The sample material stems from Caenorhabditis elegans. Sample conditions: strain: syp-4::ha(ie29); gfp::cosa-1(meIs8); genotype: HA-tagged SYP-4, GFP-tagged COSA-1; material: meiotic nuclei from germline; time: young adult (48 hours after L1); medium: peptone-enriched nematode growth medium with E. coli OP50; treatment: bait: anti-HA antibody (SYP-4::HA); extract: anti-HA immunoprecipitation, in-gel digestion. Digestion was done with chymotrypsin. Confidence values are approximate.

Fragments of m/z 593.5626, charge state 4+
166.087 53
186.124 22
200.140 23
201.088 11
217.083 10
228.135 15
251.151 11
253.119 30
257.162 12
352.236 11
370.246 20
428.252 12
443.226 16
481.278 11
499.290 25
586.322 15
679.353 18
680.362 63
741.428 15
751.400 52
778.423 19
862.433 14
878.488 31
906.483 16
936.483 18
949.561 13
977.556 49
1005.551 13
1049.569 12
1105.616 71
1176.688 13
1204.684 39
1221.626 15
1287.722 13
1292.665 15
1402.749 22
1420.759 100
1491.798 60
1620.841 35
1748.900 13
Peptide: AKGADKAVHVQVTDAEAGKLESF, 99%
Modifications: none
Matched intensity: 81%
Measured neutral mass: 2370.221 Da
Fragment matches: 166.087: y1 | 253.119: y2 | 680.362: y6 | 751.400: y7 | 200.140: b2 | 257.162: b3 | 443.226: b5 | 741.428: b8 | 878.488: b9 | 977.556: b10 | 1105.616: b11 | 1204.684: b12 | 1420.759: b14 | 1491.798: b15 | 1620.841: b16 | 1748.900: b18 | 862.433: y8-H2O | 1287.722: b13-H2O | 1402.749: b14-H2O | 949.561: a10 | 1176.688: a12 | 186.124: int. KG | 201.088: int. AE | 217.083: int. TD | 228.135: int. VQ | 370.246: int. AGKL | 428.252: int. VQVT